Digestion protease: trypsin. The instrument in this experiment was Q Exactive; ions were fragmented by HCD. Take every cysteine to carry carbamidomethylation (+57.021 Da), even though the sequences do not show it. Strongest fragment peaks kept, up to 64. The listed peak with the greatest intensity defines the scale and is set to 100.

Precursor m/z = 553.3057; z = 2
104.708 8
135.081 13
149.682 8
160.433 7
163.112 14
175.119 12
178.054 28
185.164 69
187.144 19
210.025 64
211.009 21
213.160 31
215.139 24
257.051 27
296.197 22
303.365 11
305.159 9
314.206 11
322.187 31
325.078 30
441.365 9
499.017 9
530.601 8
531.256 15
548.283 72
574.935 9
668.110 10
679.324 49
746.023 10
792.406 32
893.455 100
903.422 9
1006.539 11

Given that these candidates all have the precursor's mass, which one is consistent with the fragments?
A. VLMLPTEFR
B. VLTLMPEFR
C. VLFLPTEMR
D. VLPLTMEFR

VLTLMPEFR, choice B.

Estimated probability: 0.99
Fragment matches:
m/z 175.119: y1
m/z 322.187: y2
m/z 548.283: y4
m/z 679.324: y5
m/z 792.406: y6
m/z 893.455: y7
m/z 1006.539: y8
m/z 213.160: b2
m/z 314.206: b3
m/z 305.159: y2-NH3
m/z 531.256: y4-NH3
m/z 296.197: b3-H2O
m/z 185.164: a2
m/z 187.144: internal LT-CO
m/z 215.139: internal LT